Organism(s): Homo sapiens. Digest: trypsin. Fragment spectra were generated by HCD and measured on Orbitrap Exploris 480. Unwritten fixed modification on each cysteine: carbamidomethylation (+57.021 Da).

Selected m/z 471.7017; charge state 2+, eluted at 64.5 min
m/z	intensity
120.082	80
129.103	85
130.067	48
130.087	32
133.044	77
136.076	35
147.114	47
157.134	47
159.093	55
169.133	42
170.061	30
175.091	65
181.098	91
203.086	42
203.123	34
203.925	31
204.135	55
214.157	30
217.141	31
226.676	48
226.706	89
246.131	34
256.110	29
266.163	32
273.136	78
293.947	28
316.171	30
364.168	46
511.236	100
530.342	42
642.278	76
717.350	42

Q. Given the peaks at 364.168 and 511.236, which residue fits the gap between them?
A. The peaks are 147.068 apart, matching phenylalanine (F) with residue mass 147.068.

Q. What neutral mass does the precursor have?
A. Result 941.389 Da; calc: (m/z − 1.00728) × 2.

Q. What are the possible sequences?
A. NWMFCGK 99%

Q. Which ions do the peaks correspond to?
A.
511.236	y4
129.103	y1-18
120.082	immonium F
273.136	a2
133.044	immonium C(cam)
642.278	y5
204.135	y2
159.093	immonium W
147.114	y1
364.168	y3
130.087	y1-17